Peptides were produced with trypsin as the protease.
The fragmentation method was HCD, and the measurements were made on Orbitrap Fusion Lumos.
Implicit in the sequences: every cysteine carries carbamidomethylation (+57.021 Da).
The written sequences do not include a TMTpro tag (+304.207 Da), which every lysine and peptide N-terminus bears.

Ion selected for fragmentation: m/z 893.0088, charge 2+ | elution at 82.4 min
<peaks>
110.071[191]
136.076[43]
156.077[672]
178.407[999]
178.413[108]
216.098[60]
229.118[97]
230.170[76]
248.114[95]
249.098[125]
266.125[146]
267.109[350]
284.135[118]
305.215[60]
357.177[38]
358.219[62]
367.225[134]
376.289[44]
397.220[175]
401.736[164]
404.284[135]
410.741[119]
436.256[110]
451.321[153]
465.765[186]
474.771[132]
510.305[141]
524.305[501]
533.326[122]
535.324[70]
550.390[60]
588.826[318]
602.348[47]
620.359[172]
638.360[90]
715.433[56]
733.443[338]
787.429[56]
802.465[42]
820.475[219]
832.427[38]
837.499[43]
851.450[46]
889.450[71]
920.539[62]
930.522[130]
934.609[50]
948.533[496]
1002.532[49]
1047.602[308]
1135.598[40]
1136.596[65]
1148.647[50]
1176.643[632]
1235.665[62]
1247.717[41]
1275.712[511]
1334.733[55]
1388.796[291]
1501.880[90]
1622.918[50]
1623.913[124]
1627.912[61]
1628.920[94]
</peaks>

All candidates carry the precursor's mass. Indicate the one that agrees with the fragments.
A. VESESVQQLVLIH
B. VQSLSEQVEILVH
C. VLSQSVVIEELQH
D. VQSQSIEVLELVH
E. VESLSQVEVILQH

Option: E; peptide: VESLSQVEVILQH. In terms of matched b and y ions, the counts are 4 for A, 4 for B, 6 for C, 2 for D and 15 for E.

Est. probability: 99%
Fragment ions: 156.08 y1 | 1176.64 b8 | 1275.71 b9 | 948.53 b6 | 267.11 y2-NH3 | 733.44 b4 | 1047.60 b7 | 1388.80 b10 | 820.48 b5 | 110.07 imm H | 397.22 y3 | 620.36 b3 | 266.13 y2-H2O | 510.31 y4 | 404.28 b1 | 930.52 b6-H2O | 533.33 b2 | 284.14 y2 | 229.12 internal VE | 1501.88 b11 | 920.54 a6 | 1235.67 y11-NH3 | 216.10 internal SQ | 305.22 intact tag | 715.43 b4-H2O | 1148.65 a8 | 602.35 b3-H2O | 376.29 a1 | 802.47 b5-H2O | 1247.72 a9 | 357.18 internal QVE